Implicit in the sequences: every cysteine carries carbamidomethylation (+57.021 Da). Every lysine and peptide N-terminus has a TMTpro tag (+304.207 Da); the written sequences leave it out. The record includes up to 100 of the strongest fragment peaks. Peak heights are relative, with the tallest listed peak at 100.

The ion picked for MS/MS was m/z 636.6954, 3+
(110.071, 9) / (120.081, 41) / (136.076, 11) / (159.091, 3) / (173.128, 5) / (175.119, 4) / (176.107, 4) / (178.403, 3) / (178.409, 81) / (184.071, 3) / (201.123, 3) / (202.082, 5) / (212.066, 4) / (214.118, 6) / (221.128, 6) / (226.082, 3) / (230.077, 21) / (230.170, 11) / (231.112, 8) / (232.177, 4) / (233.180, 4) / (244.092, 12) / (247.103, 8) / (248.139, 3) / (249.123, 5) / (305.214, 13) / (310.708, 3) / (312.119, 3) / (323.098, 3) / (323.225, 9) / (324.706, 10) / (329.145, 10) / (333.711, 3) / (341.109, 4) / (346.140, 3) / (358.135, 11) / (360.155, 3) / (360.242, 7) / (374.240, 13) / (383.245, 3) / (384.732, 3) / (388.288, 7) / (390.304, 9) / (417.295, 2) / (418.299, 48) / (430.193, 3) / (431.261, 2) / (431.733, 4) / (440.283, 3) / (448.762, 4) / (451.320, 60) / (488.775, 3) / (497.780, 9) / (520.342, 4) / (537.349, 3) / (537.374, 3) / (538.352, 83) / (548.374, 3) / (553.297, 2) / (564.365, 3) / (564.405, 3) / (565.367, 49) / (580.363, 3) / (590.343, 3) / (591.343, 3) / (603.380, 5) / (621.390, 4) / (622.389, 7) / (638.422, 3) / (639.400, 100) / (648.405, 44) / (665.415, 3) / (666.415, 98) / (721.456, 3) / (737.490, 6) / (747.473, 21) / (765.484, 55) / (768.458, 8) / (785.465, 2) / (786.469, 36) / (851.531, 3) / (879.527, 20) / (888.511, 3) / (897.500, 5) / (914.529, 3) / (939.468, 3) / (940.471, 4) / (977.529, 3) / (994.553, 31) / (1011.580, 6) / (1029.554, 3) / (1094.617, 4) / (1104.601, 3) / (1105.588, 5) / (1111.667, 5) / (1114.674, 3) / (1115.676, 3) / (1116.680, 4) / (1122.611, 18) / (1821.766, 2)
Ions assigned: y1 = 451.320; y2 = 538.352; y3 = 639.400; y4 = 786.469; y5 = 914.529; y6 = 1029.554; b1 = 418.299; b2 = 565.367; b3 = 666.415; b4 = 765.484; b5 = 879.527; b6 = 994.553; b7 = 1122.611; y2-H2O = 520.342; y3-H2O = 621.390; y4-H2O = 768.458; y4-H2O^2 = 384.732; y5-NH3 = 897.500; y5-H2O^2 = 448.762; b3-H2O = 648.405; b4-H2O = 747.473; b6-NH3 = 977.529; b7-H2O = 1104.601; b7-NH3 = 1105.588; a1 = 390.304; a2 = 537.374; a3 = 638.422; a4 = 737.490; a5 = 851.531; a7 = 1094.617; TV-CO internal = 173.128; TV internal = 201.123; ND-CO internal = 202.082; VN internal = 214.118; FT-CO internal = 221.128; ND internal = 230.077; FT-H2O internal = 231.112; DQ internal = 244.092; FT internal = 249.123; VND internal = 329.145; NDQ internal = 358.135; TVND internal = 430.193; imm F = 120.081; intact tag = 305.214
Potential peptides:
#1 IFTVNDQFTSK	secure, 99%
Precursor mass error: -0.3 ppm | Intensity explained: 73% | Cleavages seen: 10 of 10 | Protein match: Cullin-3 (CUL3, Q13618) | Organism: Homo sapiens | Precursor neutral mass: 1907.064 Da | Peptide ends: one end was not made by the enzyme | Residues whose order the peaks leave open: none

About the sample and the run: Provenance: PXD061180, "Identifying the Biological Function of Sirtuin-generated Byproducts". The sample material stems from Homo sapiens. Recorded for this sample: strain: HCT116; material: cell lysate; extract: soluble fraction after 48-58 °C heat gradient; multiplexed treatments: water control, O-acetyl-ADP-ribose, ADP-ribose, nicotinamide, NAD, AMP (1 mM each). Peptides were generated by digestion with trypsin. Recorded with HCD fragmentation (instrument: Orbitrap Fusion Lumos).